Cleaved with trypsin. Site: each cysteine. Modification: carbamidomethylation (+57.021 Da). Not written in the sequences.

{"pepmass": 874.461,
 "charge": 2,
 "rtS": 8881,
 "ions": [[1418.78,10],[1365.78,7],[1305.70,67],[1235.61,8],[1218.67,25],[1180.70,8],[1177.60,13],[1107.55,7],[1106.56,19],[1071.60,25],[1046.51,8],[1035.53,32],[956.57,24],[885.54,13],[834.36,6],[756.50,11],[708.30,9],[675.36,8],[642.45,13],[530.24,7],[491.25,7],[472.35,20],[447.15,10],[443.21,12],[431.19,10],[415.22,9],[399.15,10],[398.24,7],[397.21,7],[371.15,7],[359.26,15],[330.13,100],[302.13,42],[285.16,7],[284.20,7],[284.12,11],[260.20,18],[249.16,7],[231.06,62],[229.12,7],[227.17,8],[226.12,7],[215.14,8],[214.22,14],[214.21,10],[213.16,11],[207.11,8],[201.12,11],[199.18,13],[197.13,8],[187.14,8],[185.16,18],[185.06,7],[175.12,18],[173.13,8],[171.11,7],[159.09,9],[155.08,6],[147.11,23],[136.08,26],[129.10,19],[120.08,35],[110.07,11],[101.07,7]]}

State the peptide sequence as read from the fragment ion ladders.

The neutral mass calculated from the precursor m/z 874.461 and charge 2+ is 1746.907 Da.

For the y series, read from the C-terminus and start from water plus a proton (19.018):
y1 147.11: +128.09 = K
y2 260.20: +113.09 = L/I
y3 359.26: +99.06 = V
y4 472.35: +113.09 = L/I
y6 642.45: +170.10 = possibly A + V, or G + L/I
y7 756.50: +114.05 = N
y8 885.54: +129.04 = E
y9 956.57: +71.03 = A
y10 1071.60: +115.03 = D
y11 1218.67: +147.07 = F
y12 1305.70: +87.03 = S
y13 1418.78: +113.08 = L/I
From the final y ion to the full peptide (MH+): 329.13 = a gap, not read here

Take a proton (1.007) as the start and read the b series from the N-terminus:
b2 231.06: +230.05 = perhaps D + D
b3 330.13: +99.07 = V
b4 443.21: +113.08 = L/I
b5 530.24: +87.03 = S

So far the sequence reads {230.05}VLSFDAEN{170.10}LVLK, with masses in place of the unread parts. L = Leu or Ile.

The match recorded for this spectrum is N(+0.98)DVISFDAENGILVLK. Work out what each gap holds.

230.05 = N(+0.98)D (calculated 230.054)
170.10 = GI (calculated 170.106)
The peptide's calculated mass is 1746.904 Da.

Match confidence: secure, 98%
Matched peaks:
* 147.11 = y1
* 260.20 = y2
* 359.26 = y3
* 472.35 = y4
* 642.45 = y6
* 756.50 = y7
* 885.54 = y8
* 956.57 = y9
* 1071.60 = y10
* 1218.67 = y11
* 1305.70 = y12
* 1418.78 = y13
* 231.06 = b2
* 330.13 = b3
* 443.21 = b4
* 530.24 = b5
* 129.10 = y1-H2O
* 302.13 = a3
* 415.22 = a4
* 171.11 = internal GI
* 173.13 = internal IS-CO
* 185.16 = internal VI-CO
* 199.18 = internal IL-CO
* 201.12 = internal IS
* 213.16 = internal VI
* 227.17 = internal IL
* 284.20 = internal GIL
* 285.16 = internal NGI
* 398.24 = internal NGIL
* 120.08 = F immonium